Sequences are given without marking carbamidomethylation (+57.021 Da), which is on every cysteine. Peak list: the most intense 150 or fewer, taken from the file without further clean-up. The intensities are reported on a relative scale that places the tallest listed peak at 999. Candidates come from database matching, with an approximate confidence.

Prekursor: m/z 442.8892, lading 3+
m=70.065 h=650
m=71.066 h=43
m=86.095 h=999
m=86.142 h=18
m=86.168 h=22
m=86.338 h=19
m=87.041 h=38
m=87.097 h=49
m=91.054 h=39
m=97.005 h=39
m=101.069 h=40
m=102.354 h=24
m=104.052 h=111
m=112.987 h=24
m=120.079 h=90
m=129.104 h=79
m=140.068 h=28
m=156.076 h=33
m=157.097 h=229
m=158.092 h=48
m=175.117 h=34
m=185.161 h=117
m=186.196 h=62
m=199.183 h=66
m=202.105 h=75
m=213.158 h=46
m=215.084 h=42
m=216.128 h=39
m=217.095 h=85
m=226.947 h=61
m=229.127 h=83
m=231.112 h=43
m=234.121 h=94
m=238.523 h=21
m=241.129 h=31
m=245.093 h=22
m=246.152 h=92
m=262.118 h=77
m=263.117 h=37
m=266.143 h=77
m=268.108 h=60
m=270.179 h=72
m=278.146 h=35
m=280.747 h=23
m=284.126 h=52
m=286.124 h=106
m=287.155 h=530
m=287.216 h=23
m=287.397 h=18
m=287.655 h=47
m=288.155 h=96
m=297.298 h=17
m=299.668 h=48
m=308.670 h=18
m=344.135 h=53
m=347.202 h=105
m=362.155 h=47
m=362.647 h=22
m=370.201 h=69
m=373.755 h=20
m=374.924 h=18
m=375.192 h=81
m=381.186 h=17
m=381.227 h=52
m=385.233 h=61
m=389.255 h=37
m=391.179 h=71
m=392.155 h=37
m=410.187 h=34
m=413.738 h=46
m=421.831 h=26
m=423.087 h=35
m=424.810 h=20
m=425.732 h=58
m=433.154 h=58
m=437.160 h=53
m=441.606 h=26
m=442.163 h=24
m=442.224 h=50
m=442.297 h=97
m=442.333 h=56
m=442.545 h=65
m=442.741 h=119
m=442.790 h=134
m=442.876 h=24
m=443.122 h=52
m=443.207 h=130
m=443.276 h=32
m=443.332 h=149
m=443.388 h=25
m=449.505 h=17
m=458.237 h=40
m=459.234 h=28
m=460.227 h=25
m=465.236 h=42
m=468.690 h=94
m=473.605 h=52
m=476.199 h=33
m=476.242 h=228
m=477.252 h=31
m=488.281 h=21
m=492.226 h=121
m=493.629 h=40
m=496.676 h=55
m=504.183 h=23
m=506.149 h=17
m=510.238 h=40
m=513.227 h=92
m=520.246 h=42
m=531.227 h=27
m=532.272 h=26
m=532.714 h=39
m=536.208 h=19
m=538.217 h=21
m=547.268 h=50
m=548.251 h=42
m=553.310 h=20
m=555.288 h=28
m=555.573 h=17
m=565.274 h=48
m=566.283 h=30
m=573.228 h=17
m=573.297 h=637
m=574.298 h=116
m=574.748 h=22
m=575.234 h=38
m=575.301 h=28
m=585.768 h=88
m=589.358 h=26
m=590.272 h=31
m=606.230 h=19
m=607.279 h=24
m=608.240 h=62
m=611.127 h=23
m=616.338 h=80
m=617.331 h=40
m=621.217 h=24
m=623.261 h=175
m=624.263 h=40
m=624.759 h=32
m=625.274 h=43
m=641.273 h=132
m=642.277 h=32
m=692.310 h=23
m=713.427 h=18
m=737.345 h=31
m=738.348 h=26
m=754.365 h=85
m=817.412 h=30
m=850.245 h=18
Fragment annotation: y1 (175.117), y2 (246.152), y3 (347.202), y4 (476.242), y5 (573.297), y5++ (287.155), y7 (817.412), b2 (262.118), b4 (510.238), b5 (641.273), b6 (754.365), y1-NH3 (158.092), y2-NH3 (229.127), y4-H2O (458.237), y5-H2O (555.288), y5-H2O++ (278.146), b2-NH3 (245.093), b3-H2O (391.179), b3-NH3 (392.155), b4-H2O (492.226), b5-H2O (623.261), b6-NH3 (737.345), a2 (234.121), a3 (381.186), immonium P (70.065), immonium L/I (86.095), immonium M (104.052), immonium F (120.079), immonium P iso1 (71.066), y5++ iso1 (287.655), y5 iso1 (574.298), y5 iso2 (575.301), b5-H2O iso1 (624.263), b5 iso1 (642.277), b6-NH3 iso1 (738.348)
Proposed peptide: FNFTMLPETAR, 99%
PTMs: none | Molecular formula: C60H91N15O17S | Precursor mass error: +1.5 ppm | Explained intensity: 48% | Source protein: NADH dehydrogenase, subunit M (Ubiquinone) (nuoM, I3R393) | Position in protein: 276-286 | Species: Haloferax mediterranei | Precursor neutral mass: 1325.646 Da | Stretches of unproven order: F1-N2, F3-T4

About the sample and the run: The sample originates from Haloferax mediterranei ATCC 33500. Recorded for this sample: strain: R-4 (ATCC 33500); material: membrane fraction (detergent micelles); genotype: wild type; treatment: anaerobic with 50 mM nitrate (denitrifying); time: 6 days anaerobic incubation; medium: 20% salt water with 0.5% yeast extract; extract: Triton X-100 solubilised membrane proteins; method: reversed-phase peptide LC, positive ESI QTOF, Auto MS/MS. Protease: trypsin. Fragmentation was done with CID.